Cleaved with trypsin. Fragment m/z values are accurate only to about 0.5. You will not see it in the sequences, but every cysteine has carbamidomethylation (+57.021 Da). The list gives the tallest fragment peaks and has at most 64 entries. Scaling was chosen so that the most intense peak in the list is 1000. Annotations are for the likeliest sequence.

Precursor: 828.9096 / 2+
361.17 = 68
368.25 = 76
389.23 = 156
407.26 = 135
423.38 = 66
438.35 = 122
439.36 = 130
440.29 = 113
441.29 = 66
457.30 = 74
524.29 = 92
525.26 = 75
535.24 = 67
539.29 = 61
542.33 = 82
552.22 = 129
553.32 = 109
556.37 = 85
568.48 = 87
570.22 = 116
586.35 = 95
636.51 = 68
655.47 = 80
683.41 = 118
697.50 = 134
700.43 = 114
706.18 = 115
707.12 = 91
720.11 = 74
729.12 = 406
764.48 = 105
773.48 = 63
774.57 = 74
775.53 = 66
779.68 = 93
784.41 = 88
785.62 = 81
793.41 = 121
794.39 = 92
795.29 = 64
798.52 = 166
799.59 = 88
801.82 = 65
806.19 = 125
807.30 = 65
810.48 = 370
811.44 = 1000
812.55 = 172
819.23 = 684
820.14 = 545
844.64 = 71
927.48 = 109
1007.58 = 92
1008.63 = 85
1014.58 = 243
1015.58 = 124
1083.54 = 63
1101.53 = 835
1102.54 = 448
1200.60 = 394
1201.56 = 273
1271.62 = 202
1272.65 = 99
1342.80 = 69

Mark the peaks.
y3+ 438.35, y4+ 553.32, y6+ 697.50, y7+ 798.52, y8+ 927.48, y9+ 1014.58, y10+ 1101.53, y11+ 1200.60, y12+ 1271.62, y12++ 636.51, y13+ 1342.80, y14++ 729.12, b5+ 457.30, b6+ 556.37, y10-H2O+ 1083.54, y14-H2O++ 720.11, b4-H2O+ 368.25, b5-H2O+ 439.36, b6-NH3+ 539.29, y7+ isotope 799.59, y9+ isotope 1015.58, y10+ isotope 1102.54, y12+ isotope 1272.65

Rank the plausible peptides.
SLNAAVSSETSGDYKK
Assignment confidence: 99%
Close rivals: none close

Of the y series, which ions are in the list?
y3, y4, y6, y7, y8, y9, y10, y11, y12, y13 and y14.

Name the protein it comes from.
Annexin (A0A8W8MRX7), residues 582 to 597 (other genes whose proteins hold it: 2).